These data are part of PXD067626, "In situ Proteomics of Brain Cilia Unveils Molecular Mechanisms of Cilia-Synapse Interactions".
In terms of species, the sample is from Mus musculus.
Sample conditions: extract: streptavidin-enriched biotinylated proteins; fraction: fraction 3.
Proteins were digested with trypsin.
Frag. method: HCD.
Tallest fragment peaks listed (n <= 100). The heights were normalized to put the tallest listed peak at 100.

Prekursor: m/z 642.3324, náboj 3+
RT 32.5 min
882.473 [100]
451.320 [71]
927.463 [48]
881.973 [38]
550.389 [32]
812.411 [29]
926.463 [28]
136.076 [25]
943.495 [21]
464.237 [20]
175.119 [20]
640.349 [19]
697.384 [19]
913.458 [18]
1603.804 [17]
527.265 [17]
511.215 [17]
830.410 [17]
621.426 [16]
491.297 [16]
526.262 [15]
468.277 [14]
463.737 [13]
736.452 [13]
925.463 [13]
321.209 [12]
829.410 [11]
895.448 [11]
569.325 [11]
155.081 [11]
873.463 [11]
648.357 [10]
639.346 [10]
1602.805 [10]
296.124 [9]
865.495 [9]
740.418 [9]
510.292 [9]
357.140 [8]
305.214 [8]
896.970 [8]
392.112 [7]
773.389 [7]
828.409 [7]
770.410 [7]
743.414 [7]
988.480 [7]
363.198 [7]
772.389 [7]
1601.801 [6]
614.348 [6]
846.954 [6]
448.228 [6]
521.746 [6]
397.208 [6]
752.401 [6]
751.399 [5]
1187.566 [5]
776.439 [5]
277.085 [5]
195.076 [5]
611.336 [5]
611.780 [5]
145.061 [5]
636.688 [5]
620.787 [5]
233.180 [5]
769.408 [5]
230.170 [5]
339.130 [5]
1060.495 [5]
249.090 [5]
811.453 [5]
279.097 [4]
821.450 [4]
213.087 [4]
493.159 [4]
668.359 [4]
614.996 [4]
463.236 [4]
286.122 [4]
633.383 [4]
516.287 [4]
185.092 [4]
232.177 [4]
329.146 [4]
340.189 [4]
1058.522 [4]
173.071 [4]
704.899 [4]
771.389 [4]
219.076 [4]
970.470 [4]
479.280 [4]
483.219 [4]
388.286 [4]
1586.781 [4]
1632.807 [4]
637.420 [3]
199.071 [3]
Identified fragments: {"136.076": "imm(Y)", "305.214": "cleaved tag", "392.112": "internal-M[+15.9949]ED", "451.320": "y1", "468.277": "b1", "493.159": "internal-DTM[+15.9949]E", "550.389": "y2", "569.325": "b2", "621.426": "y3", "697.384": "b3", "736.452": "y4", "812.411": "b4", "865.495": "y5", "895.448": "b5-18", "913.458": "b5", "1060.495": "b6"}
Candidates:
1. [+304.2071]-YTQDTM[+15.9949]EDAVK[+304.2071] (0.99)
Theoretical neutral mass: 1923.9745 Da | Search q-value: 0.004 | Protein match: von Willebrand factor A domain-containing protein 5A (Vwa5a, Q99KC8) | Position in protein: 345-355 | Species: Mus musculus | Neutral mass: 1923.975 Da | Residues whose order the peaks leave open: none